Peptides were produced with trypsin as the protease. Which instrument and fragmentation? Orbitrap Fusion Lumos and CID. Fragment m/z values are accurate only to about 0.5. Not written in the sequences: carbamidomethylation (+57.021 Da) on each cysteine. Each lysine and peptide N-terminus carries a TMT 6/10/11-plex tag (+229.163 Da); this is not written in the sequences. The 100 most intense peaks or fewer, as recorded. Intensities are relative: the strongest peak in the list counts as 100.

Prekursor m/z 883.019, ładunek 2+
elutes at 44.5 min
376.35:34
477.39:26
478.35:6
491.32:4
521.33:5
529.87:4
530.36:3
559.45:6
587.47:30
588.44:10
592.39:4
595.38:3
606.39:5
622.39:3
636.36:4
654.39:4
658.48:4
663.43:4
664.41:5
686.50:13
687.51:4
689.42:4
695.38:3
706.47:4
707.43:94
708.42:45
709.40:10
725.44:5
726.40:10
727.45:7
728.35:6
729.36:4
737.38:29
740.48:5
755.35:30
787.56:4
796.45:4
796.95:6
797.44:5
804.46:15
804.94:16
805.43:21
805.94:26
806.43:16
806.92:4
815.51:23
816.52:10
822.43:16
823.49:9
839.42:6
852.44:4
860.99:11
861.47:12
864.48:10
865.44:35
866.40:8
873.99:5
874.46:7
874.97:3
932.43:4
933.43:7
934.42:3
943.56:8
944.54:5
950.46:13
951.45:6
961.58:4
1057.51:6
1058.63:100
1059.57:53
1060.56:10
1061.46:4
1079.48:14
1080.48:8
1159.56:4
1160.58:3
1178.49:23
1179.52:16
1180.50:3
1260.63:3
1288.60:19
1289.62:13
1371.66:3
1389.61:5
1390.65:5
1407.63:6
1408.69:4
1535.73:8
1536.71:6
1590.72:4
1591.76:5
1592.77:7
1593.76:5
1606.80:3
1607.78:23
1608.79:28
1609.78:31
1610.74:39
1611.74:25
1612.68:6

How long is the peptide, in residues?
The peptide has 9 residues.

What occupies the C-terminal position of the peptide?
K = lysine.

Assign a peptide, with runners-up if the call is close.
KVEQDTETK
Match confidence: secure, 99%

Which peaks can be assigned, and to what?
[(376.35, "y1 +K"), (477.39, "y2 +T"), (606.39, "y3 +E"), (707.43, "y4 +T"), (822.43, "y5 +D"), (950.46, "y6 +Q"), (1079.48, "y7 +E"), (1178.49, "y8 +V"), (587.47, "b1 +K"), (686.50, "b2 +V"), (815.51, "b3 +E"), (943.56, "b4 +Q"), (1058.63, "b5 +D"), (1159.56, "b6 +T"), (1288.60, "b7 +E"), (689.42, "y4-H2O"), (804.46, "y5-H2O"), (805.43, "y5-NH3"), (932.43, "y6-H2O"), (933.43, "y6-NH3"), (797.44, "b3-H2O"), (1371.66, "b8-H2O"), (559.45, "a1"), (658.48, "a2"), (787.56, "a3"), (873.99, "parent-H2O^2"), (478.35, "y2 isotope"), (588.44, "b1 isotope"), (687.51, "b2 isotope"), (708.42, "y4 isotope"), (816.52, "b3 isotope"), (823.49, "y5 isotope"), (934.42, "y6-NH3 isotope"), (944.54, "b4 isotope"), (951.45, "y6 isotope"), (1059.57, "b5 isotope"), (1080.48, "y7 isotope"), (1179.52, "y8 isotope"), (1289.62, "b7 isotope")]

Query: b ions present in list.
b1, b2, b3, b4, b5, b6 and b7.

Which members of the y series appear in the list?
y1, y2, y3, y4, y5, y6, y7 and y8.